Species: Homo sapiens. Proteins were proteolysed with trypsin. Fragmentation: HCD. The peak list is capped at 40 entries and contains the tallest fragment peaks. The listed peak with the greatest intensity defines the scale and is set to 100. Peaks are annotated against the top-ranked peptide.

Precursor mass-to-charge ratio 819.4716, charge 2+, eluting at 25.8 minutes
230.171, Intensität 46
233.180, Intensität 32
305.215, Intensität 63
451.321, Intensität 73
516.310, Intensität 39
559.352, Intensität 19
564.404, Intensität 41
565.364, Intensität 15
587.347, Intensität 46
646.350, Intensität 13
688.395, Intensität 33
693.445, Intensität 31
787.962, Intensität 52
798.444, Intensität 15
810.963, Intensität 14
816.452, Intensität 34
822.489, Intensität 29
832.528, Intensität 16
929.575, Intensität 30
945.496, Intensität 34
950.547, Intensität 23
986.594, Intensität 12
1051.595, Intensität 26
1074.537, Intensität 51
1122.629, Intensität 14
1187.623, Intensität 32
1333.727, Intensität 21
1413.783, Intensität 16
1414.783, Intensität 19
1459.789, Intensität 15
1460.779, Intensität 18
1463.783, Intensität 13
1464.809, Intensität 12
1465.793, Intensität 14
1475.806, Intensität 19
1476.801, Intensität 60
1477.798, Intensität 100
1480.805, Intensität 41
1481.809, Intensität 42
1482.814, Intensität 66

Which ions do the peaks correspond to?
{"y1 +K(tmtpro)": 451.321, "y2 +L": 564.404, "y3 +E": 693.445, "y4 +E": 822.489, "y5 +Q": 950.547, "y6 +T": 1051.595, "y7 +A": 1122.629, "b2 +(tmtpro)-PN": 516.310, "b3 +A": 587.347, "b4 +T": 688.395, "b5 +Q": 816.452, "b6 +E": 945.496, "b7 +E": 1074.537, "b8 +L": 1187.623, "b5-H2O": 798.444, "a3": 559.352, "precursor-NH3(2+)": 810.963, "whole tag": 305.215}

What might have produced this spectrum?
(tmtpro)-PNATQEELK(tmtpro) (prob. 99%)

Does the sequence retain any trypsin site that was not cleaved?
It has none.

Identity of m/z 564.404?
The peak at m/z 564.404 is assigned to y2, which represents the last 2 residues (LK), charge 1+.